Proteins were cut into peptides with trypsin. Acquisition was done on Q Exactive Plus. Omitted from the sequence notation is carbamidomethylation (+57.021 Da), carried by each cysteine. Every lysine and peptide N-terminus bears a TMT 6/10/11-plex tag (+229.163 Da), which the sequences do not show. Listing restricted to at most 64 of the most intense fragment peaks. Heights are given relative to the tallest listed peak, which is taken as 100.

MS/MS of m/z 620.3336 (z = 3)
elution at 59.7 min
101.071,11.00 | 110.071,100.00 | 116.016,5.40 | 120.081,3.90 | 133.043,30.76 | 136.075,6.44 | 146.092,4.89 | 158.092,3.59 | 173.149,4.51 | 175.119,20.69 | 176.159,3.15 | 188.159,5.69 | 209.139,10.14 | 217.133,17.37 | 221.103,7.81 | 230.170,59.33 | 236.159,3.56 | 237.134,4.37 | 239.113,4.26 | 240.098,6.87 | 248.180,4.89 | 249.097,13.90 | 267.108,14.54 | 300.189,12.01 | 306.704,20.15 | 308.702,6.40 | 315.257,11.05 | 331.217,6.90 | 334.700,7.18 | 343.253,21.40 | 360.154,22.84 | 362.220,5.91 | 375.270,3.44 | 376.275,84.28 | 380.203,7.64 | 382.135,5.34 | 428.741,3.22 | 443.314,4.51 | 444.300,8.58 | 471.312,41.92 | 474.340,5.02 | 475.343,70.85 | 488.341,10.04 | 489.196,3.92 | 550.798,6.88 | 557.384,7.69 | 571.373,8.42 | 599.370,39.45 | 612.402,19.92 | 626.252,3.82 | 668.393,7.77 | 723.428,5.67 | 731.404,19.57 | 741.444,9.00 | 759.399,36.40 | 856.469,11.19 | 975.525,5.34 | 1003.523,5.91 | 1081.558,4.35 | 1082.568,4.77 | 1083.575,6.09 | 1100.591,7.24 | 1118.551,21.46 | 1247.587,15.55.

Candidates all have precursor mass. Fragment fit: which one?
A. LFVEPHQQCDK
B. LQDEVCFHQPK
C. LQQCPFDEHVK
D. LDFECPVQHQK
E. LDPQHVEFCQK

C = LQQCPFDEHVK. The b and y ion matches total 2 for A, 3 for B, 15 for C, 2 for D and 2 for E.

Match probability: 99%
Ions assigned: imm(Q) 101.071 | imm(H) 110.071 | imm(F) 120.081 | imm(C(cam)) 133.043 | int. HV-CO 209.139 | whole tag 230.170 | int. HV 237.134 | int. EH-CO 239.113 | int. EH-H2O 249.097 | int. EH 267.108 | y3²⁺ 306.704 | a1 315.257 | b1 343.253 | int. PFD 360.154 | y4-H2O²⁺ 362.220 | y1 376.275 | int. DEH 382.135 | y5²⁺ 428.741 | a2 443.314 | b2 471.312 | y2 475.343 | int. PFDE 489.196 | y7²⁺ 550.798 | a3 571.373 | b3 599.370 | y3 612.402 | int. PFDEH 626.252 | y4-H2O 723.428 | a4 731.404 | y4 741.444 | b4 759.399 | a6 975.525 | b6 1003.523 | y7 1100.591 | b7 1118.551 | b8 1247.587